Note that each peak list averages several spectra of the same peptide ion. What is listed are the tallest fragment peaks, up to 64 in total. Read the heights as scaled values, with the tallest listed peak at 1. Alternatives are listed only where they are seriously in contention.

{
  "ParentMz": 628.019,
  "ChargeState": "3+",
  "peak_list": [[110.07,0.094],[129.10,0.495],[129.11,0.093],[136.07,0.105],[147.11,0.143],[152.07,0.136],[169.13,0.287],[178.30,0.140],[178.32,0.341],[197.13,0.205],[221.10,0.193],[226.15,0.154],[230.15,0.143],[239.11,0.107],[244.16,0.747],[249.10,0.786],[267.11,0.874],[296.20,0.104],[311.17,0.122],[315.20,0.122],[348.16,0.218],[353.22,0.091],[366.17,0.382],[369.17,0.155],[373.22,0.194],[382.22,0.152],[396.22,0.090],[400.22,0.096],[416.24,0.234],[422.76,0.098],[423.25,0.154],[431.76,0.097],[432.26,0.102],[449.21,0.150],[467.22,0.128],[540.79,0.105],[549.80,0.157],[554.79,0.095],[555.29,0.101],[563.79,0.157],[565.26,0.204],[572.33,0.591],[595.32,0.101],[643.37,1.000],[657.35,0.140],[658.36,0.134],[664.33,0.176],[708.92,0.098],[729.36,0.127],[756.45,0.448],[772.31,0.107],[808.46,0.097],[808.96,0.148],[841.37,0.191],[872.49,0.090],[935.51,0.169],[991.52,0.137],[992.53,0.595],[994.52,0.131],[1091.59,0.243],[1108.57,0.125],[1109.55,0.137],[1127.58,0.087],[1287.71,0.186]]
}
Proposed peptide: EHVTKPVVGY(ox)IAGVTAPK
Match confidence: 0.99
Modifications: oxidation on Y10
Molecular formula: C86H140N22O25
Calculated monoisotopic mass: 1881.0360 Da
From protein: Succinate--CoA ligase [ADP-forming] subunit alpha (sucD, P0AGE9)
Protein positions: 224-241
Protein's organism: Escherichia coli
Peak labels:
147.11 y1 +K
244.16 y2 +P
315.20 y3 +A
416.24 y4 +T
572.33 y6 +GV
643.37 y7 +A
756.45 y8 +I
935.51 y9 +Y(ox)
992.53 y10 +G
1091.59 y11 +V
1287.71 y13 +PV
808.46 y16 2+ +VTK
267.11 b2 +EH
366.17 b3 +V
467.22 b4 +T
595.32 b5 +K
396.22 b7 2+ +PV
563.79 b10 2+ +VGY(ox)
129.10 y1-H2O
226.15 y2-H2O
249.10 b2-H2O
348.16 b3-H2O
449.21 b4-H2O
872.49 b8-H2O
1108.57 b10-H2O
1109.55 b10-NH3
554.79 b10-H2O 2+
239.11 a2
169.13 int PV-CO
197.13 int PV
230.15 int TK
296.20 int PVV
353.22 int PVVG
110.07 Imm-H
136.07 Imm-Y
555.29 b10-H2O 2+ isotope
808.96 y16 2+ isotope

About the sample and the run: The origin of the sample is Escherichia coli. The fragmentation method was HCD.